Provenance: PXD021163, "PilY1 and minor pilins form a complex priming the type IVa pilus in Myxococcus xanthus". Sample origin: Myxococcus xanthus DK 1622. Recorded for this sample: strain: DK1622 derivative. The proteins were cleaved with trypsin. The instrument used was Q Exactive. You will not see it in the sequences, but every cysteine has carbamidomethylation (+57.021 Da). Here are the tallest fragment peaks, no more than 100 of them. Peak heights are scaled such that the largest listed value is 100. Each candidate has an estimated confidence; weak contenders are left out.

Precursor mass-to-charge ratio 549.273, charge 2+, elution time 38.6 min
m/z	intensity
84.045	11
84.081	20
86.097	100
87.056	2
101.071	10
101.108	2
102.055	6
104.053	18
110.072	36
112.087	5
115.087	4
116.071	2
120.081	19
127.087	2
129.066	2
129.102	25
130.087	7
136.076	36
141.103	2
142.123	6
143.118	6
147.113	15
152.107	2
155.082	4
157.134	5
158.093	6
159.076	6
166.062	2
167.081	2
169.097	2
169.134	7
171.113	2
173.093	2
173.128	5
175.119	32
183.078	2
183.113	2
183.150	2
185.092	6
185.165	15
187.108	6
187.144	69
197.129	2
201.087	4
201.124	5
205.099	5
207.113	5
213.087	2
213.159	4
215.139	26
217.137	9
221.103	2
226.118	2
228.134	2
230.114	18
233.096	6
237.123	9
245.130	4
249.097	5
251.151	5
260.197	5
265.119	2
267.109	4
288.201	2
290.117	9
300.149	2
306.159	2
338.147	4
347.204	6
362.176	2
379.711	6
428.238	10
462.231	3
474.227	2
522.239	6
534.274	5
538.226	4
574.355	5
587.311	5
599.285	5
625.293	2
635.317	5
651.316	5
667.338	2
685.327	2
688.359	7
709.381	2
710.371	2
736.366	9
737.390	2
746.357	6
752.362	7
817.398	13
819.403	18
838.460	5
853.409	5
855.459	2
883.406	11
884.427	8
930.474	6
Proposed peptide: TLM(+15.99)TLSEMR (fairly high, 90%)
Mods: oxidation on M3 | Formula: C44H80N12O16S2 | Explained intensity: 39% | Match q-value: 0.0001 | Protein: Dipeptidyl-peptidase (MXAN_3774, Q1D5W7) | Residues the ladder does not order: T1-L2, S6-E7
Ions assigned: 84.045 is imm. E-H2O | 86.097 is imm. L/I | 102.055 is imm. E | 104.053 is imm. M | 112.087 is imm. R-NH3 | 158.093 is y1-NH3 | 175.119 is y1 | 187.144 is a2 | 197.129 is b2-H2O | 215.139 is b2 | 306.159 is y2 | 362.176 is b3 | 522.239 is y4 | 635.317 is y5 | 736.366 is y6 | 819.403 is y7-CH4SO | 883.406 is y7
Probably co-isolated: LTYAEHLAFHDTAR (3+, m/z 548.94): 347.204 is y3 | 462.231 is y4 | 599.285 is y5 | 746.357 is y6 | 817.398 is y7 | 930.474 is y8